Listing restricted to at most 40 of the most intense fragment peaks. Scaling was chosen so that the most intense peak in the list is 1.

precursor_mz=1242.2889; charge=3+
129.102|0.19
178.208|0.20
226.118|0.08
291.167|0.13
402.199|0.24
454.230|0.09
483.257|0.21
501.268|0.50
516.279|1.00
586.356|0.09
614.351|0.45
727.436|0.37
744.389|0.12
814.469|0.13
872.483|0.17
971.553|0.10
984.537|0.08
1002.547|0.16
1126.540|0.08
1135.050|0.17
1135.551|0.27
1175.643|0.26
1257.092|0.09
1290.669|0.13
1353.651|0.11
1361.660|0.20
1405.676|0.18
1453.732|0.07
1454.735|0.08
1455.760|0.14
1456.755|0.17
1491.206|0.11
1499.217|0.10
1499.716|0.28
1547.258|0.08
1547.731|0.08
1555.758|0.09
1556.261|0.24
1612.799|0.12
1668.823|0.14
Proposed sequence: TGDKVIISTSPINEPNNFQTNYDGFVKEVPQGSK with an M+1 precursor
Confidence: 30%
Other contenders: TGDKVIISTSPIN[Deamidated]EPNNFQTNYDGFVKEVPQGSK (25%); TGDKVIISTSPINEPN[Deamidated]NFQTNYDGFVKEVPQGSK (15%); TGDKVIISTSPINEPNN[Deamidated]FQTNYDGFVKEVPQGSK (15%)
Interpreted peaks (first sequence): 291.167 (y3), 516.279 (y5), 744.389 (y7), 872.483 (y8), 971.553 (y9), 1175.643 (y11), 1290.669 (y12), 1453.732 (y13), 1668.823 (y15), 1135.050 (y20(2+)), 1361.660 (y24(2+)), 1499.217 (y27(2+)), 1555.758 (y28(2+)), 402.199 (b4), 501.268 (b5), 614.351 (b6), 727.436 (b7), 814.469 (b8), 1002.547 (b10), 1455.760 (b14), 129.102 (y1-H2O), 1126.540 (y20-NH3(2+)), 1547.258 (y28-NH3(2+)), 483.257 (b5-H2O), 984.537 (b10-H2O), 586.356 (a6), 226.118 (int. PQ), 454.230 (int. PINE), 1135.551 (y20(2+) iso1), 1454.735 (y13 iso1), 1456.755 (b14 iso1), 1499.716 (y27(2+) iso1), 1556.261 (y28(2+) iso1)

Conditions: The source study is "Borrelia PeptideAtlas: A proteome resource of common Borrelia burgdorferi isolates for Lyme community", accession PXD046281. Sample species: Borreliella burgdorferi. Recorded for this sample: run type: fraction series; strain: B31-5A4; extract: total proteome, high pH reversed-phase fractionation; fraction: fraction 4.